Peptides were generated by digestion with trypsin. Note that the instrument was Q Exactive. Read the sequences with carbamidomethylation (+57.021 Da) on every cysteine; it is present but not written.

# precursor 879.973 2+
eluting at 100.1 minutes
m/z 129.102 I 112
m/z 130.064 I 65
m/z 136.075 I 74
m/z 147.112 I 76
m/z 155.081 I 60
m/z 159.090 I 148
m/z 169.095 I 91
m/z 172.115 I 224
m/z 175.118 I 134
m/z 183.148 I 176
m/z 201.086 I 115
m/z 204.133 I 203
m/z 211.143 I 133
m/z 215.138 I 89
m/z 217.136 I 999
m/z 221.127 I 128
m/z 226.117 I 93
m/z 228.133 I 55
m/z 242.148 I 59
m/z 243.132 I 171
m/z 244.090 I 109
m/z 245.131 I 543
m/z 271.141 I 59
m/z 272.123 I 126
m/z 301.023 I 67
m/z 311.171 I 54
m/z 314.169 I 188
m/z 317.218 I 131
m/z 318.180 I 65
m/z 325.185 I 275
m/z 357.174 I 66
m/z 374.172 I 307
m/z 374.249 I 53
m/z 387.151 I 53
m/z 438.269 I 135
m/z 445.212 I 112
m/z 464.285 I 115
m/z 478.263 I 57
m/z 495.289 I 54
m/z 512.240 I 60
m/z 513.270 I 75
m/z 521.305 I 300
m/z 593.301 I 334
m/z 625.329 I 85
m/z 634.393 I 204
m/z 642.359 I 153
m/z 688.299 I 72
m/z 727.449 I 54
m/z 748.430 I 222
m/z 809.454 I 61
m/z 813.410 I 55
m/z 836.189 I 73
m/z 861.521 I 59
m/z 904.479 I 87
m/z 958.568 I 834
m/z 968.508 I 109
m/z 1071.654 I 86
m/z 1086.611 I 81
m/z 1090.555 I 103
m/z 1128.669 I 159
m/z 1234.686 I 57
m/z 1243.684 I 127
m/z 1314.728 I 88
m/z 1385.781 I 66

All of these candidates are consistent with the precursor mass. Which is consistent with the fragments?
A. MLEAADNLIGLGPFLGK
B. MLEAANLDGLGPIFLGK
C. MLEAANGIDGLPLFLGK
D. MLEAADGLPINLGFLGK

D, MLEAADGLPINLGFLGK.

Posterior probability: 0.99
Annotated peaks:
- a2, 217.14
- y9, 958.57
- b2, 245.13
- b3, 374.17
- y5, 521.31
- PIN internal, 325.19
- y7, 748.43
- y6, 634.39
- y2, 204.13
- LEA internal, 314.17
- LP-CO internal, 183.15
- LE internal, 243.13
- y11, 1128.67
- PINLGF internal, 642.36
- LPIN internal, 438.27
- LP internal, 211.14
- y3, 317.22
- y12, 1243.68
- EAA internal, 272.12
- y4, 464.29
- EA internal, 201.09
- b4, 445.21
- y1-H2O, 129.10
- ADG internal, 244.09
- LE-CO internal, 215.14
- y13, 1314.73
- y10, 1071.65
- y1, 147.11
- b7, 688.30
- y14, 1385.78
- ADGL internal, 357.17
- LGF internal, 318.18
- y8, 861.52
- IN internal, 228.13
- PINLG internal, 495.29
- EAAD internal, 387.15